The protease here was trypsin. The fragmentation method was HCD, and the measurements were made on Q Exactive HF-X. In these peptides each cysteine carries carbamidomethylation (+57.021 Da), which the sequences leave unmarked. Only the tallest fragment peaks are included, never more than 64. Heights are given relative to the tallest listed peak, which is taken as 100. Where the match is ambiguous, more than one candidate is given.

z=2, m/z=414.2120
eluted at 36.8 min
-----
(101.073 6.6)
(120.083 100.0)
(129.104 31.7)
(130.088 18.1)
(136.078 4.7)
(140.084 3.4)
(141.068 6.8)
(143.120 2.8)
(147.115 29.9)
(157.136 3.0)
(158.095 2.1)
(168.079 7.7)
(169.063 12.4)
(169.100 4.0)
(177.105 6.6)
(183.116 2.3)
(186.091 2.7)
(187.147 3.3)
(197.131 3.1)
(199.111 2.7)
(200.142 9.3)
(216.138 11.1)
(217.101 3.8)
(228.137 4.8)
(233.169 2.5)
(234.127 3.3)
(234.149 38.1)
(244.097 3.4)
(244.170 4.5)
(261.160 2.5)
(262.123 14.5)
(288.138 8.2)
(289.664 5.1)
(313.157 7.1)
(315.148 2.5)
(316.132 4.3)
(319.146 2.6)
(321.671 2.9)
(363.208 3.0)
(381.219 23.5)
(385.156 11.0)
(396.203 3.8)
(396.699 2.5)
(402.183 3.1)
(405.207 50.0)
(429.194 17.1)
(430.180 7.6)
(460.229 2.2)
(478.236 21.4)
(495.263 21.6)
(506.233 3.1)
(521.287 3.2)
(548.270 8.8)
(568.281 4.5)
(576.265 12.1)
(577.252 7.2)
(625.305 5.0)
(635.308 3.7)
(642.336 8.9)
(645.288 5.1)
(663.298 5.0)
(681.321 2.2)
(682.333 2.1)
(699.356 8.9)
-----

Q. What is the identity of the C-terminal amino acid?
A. Lysine, i.e. K.

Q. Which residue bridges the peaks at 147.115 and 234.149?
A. Observed difference: 87.034. Matching residue: serine (S). Residue mass: 87.032.

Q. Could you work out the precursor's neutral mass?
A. 826.409 Da [(m/z − 1.00728) × 2].

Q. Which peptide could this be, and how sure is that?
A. QGFNFSK
Match probability: 99%

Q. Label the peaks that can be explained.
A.
101.073 → a1
120.083 → Imm-F
129.104 → y1-H2O
130.088 → y1-NH3
147.115 → y1
158.095 → a2
168.079 → b2-H2O
169.063 → b2-NH3
186.091 → b2
216.138 → y2-H2O
234.127 → int FN-CO
234.149 → y2
262.123 → int FN
313.157 → y5-NH3²⁺
315.148 → b3-H2O
316.132 → b3-NH3
319.146 → int GFN
321.671 → y5²⁺
363.208 → y3-H2O
381.219 → y3
405.207 → p-H2O²⁺
429.194 → b4-H2O
430.180 → b4-NH3
478.236 → y4-NH3
495.263 → y4
576.265 → b5-H2O
577.252 → b5-NH3
625.305 → y5-NH3
642.336 → y5
663.298 → b6-H2O
682.333 → y6-NH3
699.356 → y6

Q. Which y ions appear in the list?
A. y1, y2, y3, y4, y5 and y6.